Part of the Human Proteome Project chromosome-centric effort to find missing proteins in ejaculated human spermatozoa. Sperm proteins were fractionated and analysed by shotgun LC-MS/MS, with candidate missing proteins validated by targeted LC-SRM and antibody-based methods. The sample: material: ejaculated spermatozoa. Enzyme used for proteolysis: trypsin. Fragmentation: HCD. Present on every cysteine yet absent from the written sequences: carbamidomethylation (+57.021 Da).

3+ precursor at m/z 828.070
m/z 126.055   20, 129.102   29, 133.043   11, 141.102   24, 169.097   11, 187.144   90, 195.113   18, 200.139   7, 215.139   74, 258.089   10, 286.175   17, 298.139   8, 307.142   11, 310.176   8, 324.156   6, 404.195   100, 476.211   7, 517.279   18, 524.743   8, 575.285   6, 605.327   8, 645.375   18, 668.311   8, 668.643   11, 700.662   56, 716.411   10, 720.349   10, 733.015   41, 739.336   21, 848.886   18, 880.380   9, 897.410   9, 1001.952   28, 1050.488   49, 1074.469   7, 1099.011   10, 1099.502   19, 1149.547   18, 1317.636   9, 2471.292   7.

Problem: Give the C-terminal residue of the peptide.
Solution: K, that is, lysine.

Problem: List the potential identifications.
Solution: TLAPPPEALDCPACCLAKLPCK [almost certain, 99%]

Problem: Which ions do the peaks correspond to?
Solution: y2 at 307.142 | y3 at 404.195 | y4 at 517.279 | y5 at 645.375 | y6 at 716.411 | y9 at 1149.547 | y9(2+) at 575.285 | y11 at 1317.636 | y12(2+) at 739.336 | y17(2+) at 1001.952 | y18(2+) at 1050.488 | y19(2+) at 1099.011 | y19(3+) at 733.015 | b2 at 215.139 | b3 at 286.175 | y1-H2O at 129.102 | a2 at 187.144 | internal AP-CO at 141.102 | internal AP at 169.097 | internal PP at 195.113 | internal AK at 200.139 | internal CP at 258.089 | internal PEA at 298.139 | internal PPE at 324.156 | internal PPPEAL at 605.327 | imm(C(cam)) at 133.043